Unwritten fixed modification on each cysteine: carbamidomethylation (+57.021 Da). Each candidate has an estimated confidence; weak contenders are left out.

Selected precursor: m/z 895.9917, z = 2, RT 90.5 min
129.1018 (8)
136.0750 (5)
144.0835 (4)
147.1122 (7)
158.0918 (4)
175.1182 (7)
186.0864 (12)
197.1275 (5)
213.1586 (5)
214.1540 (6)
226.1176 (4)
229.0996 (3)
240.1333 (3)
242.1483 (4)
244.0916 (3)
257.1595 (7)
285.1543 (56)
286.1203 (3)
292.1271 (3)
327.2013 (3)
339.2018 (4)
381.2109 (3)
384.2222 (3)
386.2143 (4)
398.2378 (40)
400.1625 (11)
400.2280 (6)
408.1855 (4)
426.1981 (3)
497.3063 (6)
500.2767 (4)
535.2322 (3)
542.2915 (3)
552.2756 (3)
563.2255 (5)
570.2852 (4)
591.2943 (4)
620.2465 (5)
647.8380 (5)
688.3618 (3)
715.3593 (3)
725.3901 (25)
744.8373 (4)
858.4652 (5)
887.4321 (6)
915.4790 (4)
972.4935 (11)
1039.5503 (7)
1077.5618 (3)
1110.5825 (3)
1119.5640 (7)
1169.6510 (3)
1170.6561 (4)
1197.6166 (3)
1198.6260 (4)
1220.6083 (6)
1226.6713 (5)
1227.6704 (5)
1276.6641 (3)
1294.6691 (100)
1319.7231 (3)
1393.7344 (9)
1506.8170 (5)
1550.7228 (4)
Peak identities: 158.0918 a2; 175.1182 y1; 186.0864 b2; 197.1275 internal VP; 213.1586 internal VL; 226.1176 internal PGA; 257.1595 a3; 285.1543 b3; 339.2018 internal IPGA; 381.2109 b4-NH3; 398.2378 b4; 497.3063 b5; 500.2767 y4; 647.8380 y14 2+; 688.3618 y15-H2O 2+; 725.3901 y7; 1039.5503 y11; 1110.5825 y12; 1197.6166 y13; 1198.6260 y13 M+1; 1276.6641 y14-H2O; 1294.6691 y14; 1393.7344 y15; 1506.8170 y16
Putative peptide: NAVLVPSAGSGIPGAPVER (prob. 0.99)
Molecular formula: C78H131N23O25
Monoisotopic mass: 1789.9686 Da
Mass error: +0.1 ppm
Bond coverage: 10 of 18
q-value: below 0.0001
Source protein: Kinesin family member 13B (KIF13B, A0A671XLT9)
Order taken from the database: N1-A2, G9-I12, P13-A15, P16-E18
Probably mixed in: QLNSETFGPNLTDVEK (2+), giving 147.1122 y1; 242.1483 b2; 591.2943 y5; 915.4790 y8; 972.4935 y9; 1119.5640 y10; 1220.6083 y11; 1550.7228 y14

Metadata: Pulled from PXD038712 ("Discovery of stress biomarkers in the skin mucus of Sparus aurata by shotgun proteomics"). Organism of origin: Sparus aurata. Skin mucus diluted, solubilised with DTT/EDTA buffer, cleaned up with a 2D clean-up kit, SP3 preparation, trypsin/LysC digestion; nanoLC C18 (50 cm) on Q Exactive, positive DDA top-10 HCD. Conditions of this sample: material: skin mucus; treatment: hypoxia. The digesting enzyme was trypsin. Run on Q Exactive.